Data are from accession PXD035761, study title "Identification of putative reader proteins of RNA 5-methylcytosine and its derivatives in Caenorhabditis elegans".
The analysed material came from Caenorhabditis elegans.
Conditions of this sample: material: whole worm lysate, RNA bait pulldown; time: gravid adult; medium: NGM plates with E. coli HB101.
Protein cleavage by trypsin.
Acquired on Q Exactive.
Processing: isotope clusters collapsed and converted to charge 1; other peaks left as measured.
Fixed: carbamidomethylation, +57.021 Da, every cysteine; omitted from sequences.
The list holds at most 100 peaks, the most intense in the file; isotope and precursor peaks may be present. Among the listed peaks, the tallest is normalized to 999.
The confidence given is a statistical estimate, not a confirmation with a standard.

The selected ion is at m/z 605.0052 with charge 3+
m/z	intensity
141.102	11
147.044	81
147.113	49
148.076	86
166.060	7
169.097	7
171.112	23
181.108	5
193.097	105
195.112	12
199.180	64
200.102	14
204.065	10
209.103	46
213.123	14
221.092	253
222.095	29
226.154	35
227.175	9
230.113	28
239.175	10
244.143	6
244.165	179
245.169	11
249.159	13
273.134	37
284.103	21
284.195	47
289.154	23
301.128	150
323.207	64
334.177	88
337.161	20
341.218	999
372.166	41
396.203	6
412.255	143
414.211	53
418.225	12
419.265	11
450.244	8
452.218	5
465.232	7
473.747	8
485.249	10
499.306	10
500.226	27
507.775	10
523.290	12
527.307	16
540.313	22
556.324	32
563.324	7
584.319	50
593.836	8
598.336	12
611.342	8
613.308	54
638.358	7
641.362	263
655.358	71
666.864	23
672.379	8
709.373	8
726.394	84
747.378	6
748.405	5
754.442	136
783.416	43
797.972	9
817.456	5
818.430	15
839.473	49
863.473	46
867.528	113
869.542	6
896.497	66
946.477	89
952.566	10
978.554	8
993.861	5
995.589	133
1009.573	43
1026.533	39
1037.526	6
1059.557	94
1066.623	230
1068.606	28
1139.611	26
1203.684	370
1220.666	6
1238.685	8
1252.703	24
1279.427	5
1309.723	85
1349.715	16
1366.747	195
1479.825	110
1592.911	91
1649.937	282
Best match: YGLIYHAQLITQAPPK [99%]
Molecular formula: C86H133N21O22
Monoisotopic mass: 1811.9934 Da
Precursor mass error: +0.2 ppm
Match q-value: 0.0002
From protein: Nop domain-containing protein (nol-58, O45012)
Taxon: Caenorhabditis elegans
Stretches of unproven order: none
Fragment ions: internal-AP-CO (141.102), y1+ (147.113), internal-AP (169.097), y3++ (171.112), internal-HA-CO (181.108), a2+ (193.097), internal-PP (195.112), internal-LI-CO (199.180), internal-AQ (200.102), internal-HA (209.103), b2+ (221.092), b2+ isotope (222.095), y2-H2O+ (226.154), internal-LI (227.175), internal-TQ (230.113), y2+ (244.165), y2+ isotope (245.169), internal-YH-CO (273.134), internal-GLI (284.195), internal-YH (301.128), y3-H2O+ (323.207), b3+ (334.177), internal-HAQ (337.161), y3+ (341.218), internal-YHA (372.166), y4+ (412.255), internal-IYH (414.211), internal-HAQL (450.244), b8-NH3++ (465.232), b8++ (473.747), internal-IYHA (485.249), internal-YHAQ (500.226), y5-NH3+ (523.290), y5+ (540.313), y11-NH3++ (593.836), y6+ (641.362), b6+ (747.378), y7+ (754.442), y8+ (867.528), b8+ (946.477), y9-NH3+ (978.554), y9+ (995.589), b9+ (1059.557), y10+ (1066.623), y11+ (1203.684), y12-NH3+ (1349.715), y12+ (1366.747), y13+ (1479.825), y14+ (1592.911), y15+ (1649.937)